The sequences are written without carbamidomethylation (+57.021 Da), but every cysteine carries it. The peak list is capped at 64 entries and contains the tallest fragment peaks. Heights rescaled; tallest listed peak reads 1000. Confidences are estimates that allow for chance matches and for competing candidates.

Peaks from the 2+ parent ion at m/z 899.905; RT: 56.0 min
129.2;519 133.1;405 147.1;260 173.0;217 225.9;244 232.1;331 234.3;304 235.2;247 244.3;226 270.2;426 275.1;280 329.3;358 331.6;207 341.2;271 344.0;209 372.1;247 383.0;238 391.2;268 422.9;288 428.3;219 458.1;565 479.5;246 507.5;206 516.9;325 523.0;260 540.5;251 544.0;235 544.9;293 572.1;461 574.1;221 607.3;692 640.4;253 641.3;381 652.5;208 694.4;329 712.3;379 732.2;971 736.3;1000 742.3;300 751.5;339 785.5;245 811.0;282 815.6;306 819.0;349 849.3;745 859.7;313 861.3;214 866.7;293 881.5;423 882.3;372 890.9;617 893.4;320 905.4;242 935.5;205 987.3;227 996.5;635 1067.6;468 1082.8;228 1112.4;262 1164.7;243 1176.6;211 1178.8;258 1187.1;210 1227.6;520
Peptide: (pyro)-QWCNCAFLESSAKSK
Conf.: near certain, 99%
Other contenders: none found
Mods: cyclisation to pyroglutamate on the N-terminus; Calculated monoisotopic mass: 1797.7814 Da; Intensity explained: 35%; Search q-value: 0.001; Source protein: small monomeric GTPase (RAP1A, A0A8D0JE49)
What each peak is:
y1 147.1
a2 270.2
b3 458.1
b4 572.1
y6 607.3
b5 732.2
y7 736.3
y13^2 751.5
y8 849.3
prec-H2O^2 890.9
y9 996.5
y10 1067.6
y11 1227.6

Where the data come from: The sample comes from Sus scrofa domesticus. Conditions of this sample: strain: Duroc; material: seminal plasma extracellular vesicles; method: nano-LC C18, Orbitrap Fusion Lumos, positive mode, data-dependent acquisition. The proteins underwent trypsin digestion. Fragmentation mode: HCD. Expect fragment mass errors of up to 0.5 m/z.